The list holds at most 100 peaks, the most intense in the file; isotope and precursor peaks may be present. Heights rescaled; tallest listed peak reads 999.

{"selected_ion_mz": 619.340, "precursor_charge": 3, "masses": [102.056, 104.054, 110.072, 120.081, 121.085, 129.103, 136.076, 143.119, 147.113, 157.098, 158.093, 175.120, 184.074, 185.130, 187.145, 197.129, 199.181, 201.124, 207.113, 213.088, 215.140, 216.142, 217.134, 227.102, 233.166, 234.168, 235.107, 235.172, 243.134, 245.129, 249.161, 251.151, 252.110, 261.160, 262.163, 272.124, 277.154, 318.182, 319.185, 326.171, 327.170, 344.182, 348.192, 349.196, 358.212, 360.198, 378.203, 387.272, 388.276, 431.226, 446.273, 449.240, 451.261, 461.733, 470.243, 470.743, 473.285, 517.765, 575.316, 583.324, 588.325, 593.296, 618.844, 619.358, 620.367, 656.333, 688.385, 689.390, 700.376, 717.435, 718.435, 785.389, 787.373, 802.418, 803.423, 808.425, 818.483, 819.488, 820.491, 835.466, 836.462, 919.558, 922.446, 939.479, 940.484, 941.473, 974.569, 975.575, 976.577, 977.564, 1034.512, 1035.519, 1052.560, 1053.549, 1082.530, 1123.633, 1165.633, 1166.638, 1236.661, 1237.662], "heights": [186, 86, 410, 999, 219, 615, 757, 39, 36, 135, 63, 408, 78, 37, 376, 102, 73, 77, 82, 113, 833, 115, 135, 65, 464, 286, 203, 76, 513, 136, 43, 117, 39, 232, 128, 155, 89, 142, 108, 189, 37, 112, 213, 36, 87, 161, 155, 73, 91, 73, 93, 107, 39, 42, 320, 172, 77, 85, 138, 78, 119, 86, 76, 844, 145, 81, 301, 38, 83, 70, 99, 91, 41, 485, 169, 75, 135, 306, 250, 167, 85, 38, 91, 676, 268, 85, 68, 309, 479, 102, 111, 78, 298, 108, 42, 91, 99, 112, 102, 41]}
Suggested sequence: IETLYALLHNTNIANR - 99%
Modified residues: none
Calculated monoisotopic mass: 1854.9952 Da
Explained intensity: 47%
Backbone bonds with an ion: 12 of 15
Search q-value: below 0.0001
Protein: Meiotically up-regulated 72 protein (NCU09079, V5IPY0)
Residues: 313-328
Organism: Neurospora crassa
Order not fixed by the main ion series: I1-E2, T11-N12, A14-N15
Fragment matches: imm(E) 102.06, imm(H) 110.07, imm(Y) 136.08, y1-NH3 158.09, y1 175.12, AL internal 185.13, YA-CO internal 207.11, a2 215.14, a2 isotope 216.14, YA internal 235.11, b2 243.13, LY-CO internal 249.16, LH internal 251.15, HN internal 252.11, LY internal 277.15, b3-H2O 326.17, b3 344.18, LYA internal 348.19, LYA internal isotope 349.20, y3 360.20, TLY internal 378.20, TLYA internal 449.24, y8-NH3++ 461.73, y8++ 470.24, y8++ isotope 470.74, y4 473.29, y10++ 583.32, y6 688.39, y6 isotope 689.39, y12++ 700.38, y7-NH3 785.39, y7 802.42, y7 isotope 803.42, y8-NH3 922.45, y8 939.48, y8 isotope 940.48, y9 1052.56, y10 1165.63, y10 isotope 1166.64, y11 1236.66, y11 isotope 1237.66

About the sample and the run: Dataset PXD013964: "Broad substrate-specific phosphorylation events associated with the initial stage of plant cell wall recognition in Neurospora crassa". The biological source of the sample is Neurospora crassa. Sample conditions: strain: FGSC 2489; genotype: wild type; medium: Vogel's salts, pre-grown on 2% sucrose; treatment: D-xylose; dose: 2 mM; time: 2 minute. The protease here was trypsin. The mass spectrometer was Q Exactive.